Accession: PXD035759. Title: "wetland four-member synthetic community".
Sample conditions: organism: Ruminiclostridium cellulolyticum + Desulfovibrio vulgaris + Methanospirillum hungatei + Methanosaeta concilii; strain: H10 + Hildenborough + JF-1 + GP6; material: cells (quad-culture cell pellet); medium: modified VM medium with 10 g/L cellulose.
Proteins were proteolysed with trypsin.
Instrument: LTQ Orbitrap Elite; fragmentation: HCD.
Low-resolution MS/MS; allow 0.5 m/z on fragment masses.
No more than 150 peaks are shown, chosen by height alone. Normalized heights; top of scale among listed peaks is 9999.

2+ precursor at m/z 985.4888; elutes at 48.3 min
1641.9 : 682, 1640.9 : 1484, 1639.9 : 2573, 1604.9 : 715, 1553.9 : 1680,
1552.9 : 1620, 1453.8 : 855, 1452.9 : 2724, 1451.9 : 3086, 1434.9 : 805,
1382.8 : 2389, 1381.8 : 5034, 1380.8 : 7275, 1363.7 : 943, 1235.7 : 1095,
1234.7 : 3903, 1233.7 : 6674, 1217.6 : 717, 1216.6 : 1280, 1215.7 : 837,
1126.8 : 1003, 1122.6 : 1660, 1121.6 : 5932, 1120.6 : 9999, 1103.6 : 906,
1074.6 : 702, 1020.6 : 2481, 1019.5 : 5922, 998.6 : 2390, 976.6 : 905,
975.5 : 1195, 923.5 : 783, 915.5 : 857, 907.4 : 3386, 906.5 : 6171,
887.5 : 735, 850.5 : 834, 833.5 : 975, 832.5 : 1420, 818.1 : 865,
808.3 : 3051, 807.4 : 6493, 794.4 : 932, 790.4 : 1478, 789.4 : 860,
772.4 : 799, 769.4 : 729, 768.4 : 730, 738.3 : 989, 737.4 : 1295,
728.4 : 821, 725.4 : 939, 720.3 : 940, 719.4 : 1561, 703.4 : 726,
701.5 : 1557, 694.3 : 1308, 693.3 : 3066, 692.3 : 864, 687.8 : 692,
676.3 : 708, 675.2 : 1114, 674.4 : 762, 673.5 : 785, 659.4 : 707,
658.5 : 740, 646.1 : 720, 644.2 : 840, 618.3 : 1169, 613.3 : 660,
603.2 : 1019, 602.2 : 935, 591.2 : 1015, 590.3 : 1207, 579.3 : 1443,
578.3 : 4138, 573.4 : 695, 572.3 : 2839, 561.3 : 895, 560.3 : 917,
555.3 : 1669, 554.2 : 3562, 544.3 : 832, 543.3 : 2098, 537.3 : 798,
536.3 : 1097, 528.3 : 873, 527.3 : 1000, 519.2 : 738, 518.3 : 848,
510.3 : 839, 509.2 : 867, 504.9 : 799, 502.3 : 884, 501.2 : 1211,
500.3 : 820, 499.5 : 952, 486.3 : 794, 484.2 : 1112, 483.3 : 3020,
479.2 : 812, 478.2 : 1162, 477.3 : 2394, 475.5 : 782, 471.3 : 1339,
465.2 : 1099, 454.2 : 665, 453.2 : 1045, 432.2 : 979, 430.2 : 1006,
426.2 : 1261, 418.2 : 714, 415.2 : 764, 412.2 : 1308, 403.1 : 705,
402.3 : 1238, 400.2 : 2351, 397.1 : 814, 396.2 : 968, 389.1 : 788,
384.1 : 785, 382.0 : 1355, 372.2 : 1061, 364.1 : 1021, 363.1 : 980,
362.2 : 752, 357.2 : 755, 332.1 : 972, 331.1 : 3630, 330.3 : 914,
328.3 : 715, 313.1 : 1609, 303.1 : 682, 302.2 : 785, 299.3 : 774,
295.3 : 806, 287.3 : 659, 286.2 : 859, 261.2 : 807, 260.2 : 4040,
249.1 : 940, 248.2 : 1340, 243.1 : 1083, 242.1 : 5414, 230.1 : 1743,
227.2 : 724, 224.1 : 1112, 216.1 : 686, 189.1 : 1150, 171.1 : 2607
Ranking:
1) TSAASTAFLTLVNDTNDTK - secure, 99%
Elemental formula: C83H136N22O33; Theoretical neutral mass: 1968.9640 Da; Share of listed intensity explained: 57%; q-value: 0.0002; Protein: cellulase (Ccel_1551, B8I277); Location: 429-447; Organism: Ruminiclostridium cellulolyticum
Explained peaks:
y2: 248.2
y3: 363.1
y4: 477.3
y5: 578.3
y6: 693.3
y7: 807.4
y8: 906.5
y9: 1019.5
y10: 1120.6
y11: 1233.7
y12: 1380.8
y13: 1451.9
y14: 1552.9
y15: 1639.9
b2: 189.1
b3: 260.2
b4: 331.1
b5: 418.2
b7: 590.3
b8: 737.4
b9: 850.5
y2-H2O: 230.1
y10-NH3: 1103.6
y11-H2O: 1215.7
y11-NH3: 1216.6
y12-NH3: 1363.7
b2-H2O: 171.1
b3-H2O: 242.1
b4-H2O: 313.1
b5-H2O: 400.2
b7-H2O: 572.3
b8-H2O: 719.4
b9-H2O: 832.5
a10: 923.5
b7-H2O M+1: 573.4
y5 M+1: 579.3
y6 M+1: 694.3
b8-H2O M+1: 720.3
y7 M+1: 808.3
b9-H2O M+1: 833.5
y8 M+1: 907.4
y9 M+1: 1020.6
y10 M+1: 1121.6
y11-NH3 M+1: 1217.6
y11 M+1: 1234.7
y12 M+1: 1381.8
y13 M+1: 1452.9
y14 M+1: 1553.9
y15 M+1: 1640.9